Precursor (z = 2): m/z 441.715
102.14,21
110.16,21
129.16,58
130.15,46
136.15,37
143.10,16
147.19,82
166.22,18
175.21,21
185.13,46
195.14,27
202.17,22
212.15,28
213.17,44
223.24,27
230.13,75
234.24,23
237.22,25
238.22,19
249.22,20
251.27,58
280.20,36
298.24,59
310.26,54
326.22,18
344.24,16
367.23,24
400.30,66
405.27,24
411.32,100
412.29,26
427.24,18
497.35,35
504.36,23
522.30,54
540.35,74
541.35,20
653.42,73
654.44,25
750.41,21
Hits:
- DNLETYK: firm
Matched intensity: 51% | Cleavages seen: 5 of 6 | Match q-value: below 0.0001 | Source protein: Periplasmic ligand-binding sensor protein (Nmar_0363, A9A475) | Measured neutral mass: 881.415 Da | Residues the ladder does not order: D1-N2
Annotation:
y1	147.19
y2	310.26
y3	411.32
y4	540.35
y5	653.42
b2	230.13
y1-H2O	129.16
y6-NH3	750.41
b2-H2O	212.15
b2-NH3	213.17
b3-NH3	326.22
a2	202.17
Y immonium	136.15
y3 isotope	412.29
y4 isotope	541.35
y5 isotope	654.44

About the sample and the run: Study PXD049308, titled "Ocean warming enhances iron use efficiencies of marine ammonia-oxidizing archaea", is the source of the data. This sample is of Nitrosopumilus maritimus SCM1 origin. Cleaved with trypsin. The mass spectrometer used for acquisition was Orbitrap Fusion. Fragment m/z values are accurate only to about 0.5.